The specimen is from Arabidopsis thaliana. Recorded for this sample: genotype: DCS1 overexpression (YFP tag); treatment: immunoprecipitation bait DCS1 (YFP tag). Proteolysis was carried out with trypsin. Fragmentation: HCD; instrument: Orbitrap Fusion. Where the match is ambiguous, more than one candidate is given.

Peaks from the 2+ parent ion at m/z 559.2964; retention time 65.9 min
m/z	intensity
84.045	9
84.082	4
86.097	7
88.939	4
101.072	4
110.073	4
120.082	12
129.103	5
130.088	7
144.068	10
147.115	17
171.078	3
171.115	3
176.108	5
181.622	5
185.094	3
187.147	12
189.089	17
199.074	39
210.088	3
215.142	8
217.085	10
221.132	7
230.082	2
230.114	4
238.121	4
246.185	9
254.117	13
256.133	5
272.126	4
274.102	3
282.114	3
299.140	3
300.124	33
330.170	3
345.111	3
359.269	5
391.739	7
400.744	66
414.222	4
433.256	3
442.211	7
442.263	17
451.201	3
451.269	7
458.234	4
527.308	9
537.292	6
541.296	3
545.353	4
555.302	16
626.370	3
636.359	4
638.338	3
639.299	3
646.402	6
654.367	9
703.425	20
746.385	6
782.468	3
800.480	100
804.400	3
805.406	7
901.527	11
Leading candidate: DTTPGTWIVK (0.99)
Mods: none
Elemental formula: C51H80N12O16
Bonds covered: 8 of 9
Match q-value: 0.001
Neutral mass: 1116.578 Da
Peak assignments:
800.480  y7
400.744  y7^2
199.074  b2-18
300.124  b3-18
703.425  y6
442.263  y8-18^2
189.089  a2
147.115  y1
555.302  internal PGTWI
901.527  y8
217.085  b2
654.367  internal PGTWIV
246.185  y2
86.097  imm(L/I)
451.269  y8^2
391.739  y7-18^2
130.088  y1-17
646.402  y5
129.103  y1-18
359.269  y3
256.133  internal TPG
238.121  internal TPG-18
84.082  imm(K-17)
545.353  y4
782.468  y7-18